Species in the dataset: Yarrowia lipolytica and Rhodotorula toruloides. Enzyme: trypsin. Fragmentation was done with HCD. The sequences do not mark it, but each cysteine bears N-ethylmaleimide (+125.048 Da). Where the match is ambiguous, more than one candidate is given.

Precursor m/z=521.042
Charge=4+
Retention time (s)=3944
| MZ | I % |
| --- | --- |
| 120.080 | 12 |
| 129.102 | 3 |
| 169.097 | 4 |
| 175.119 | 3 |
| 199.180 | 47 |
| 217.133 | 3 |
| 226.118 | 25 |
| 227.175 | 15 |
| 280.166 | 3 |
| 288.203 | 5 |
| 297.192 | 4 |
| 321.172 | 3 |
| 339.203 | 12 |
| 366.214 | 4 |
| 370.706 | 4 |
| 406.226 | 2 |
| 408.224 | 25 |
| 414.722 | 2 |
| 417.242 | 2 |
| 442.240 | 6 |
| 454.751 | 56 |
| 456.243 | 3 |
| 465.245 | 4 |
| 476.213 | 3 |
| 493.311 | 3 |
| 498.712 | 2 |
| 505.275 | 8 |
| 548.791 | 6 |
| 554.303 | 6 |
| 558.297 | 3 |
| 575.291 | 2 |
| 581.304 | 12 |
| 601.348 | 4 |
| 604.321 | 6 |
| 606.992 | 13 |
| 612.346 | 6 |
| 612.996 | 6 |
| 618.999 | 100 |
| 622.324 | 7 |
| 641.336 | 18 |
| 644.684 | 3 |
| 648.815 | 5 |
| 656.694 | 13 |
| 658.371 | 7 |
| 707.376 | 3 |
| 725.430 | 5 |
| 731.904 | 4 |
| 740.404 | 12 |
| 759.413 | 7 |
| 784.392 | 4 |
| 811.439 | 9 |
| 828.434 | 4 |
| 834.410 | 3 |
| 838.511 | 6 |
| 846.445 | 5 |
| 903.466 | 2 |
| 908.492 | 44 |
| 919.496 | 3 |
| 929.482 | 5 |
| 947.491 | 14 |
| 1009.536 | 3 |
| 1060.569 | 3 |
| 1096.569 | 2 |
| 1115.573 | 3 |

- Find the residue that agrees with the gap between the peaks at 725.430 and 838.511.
  Difference 113.081, in line with leucine or isoleucine (L/I) (residue mass 113.084).

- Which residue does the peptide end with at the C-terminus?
  That is arginine (R).

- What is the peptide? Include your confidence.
  LIIGRDGIFSTPAVSHEIR
P(correct): 99%

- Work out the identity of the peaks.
  y17+++ = 619.00, y8++ = 454.75, a2 = 199.18, y8 = 908.49, y5 = 641.34, b2 = 227.18, y18+++ = 656.69, y16+++ = 581.30, immonium F = 120.08, y6 = 740.40, y7 = 811.44, y9++ = 505.28, y11++ = 622.32, y10++ = 548.79, y4 = 554.30, b8 = 838.51, int. IGRD = 442.24, b7 = 725.43, y2 = 288.20, int. PA = 169.10, y6++ = 370.71, y13++ = 707.38, y5++ = 321.17, y1 = 175.12, y9 = 1009.54, y10 = 1096.57, y7++ = 406.23, y3 = 417.24

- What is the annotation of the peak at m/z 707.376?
  For m/z 707.376, the assignment is y13++: the last 13 residues (GIFSTPAVSHEIR), charge 2+.

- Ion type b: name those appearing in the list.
  b2, b7 and b8.

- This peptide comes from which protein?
  phosphoglucomutase (alpha-D-glucose-1,6-bisphosphate-dependent) (FGENESH: predicted gene_11.240, A0A0K3CLR6, Rhodotorula toruloides), residues 1306 to 1324; the same sequence is also encoded elsewhere (other genes: 3).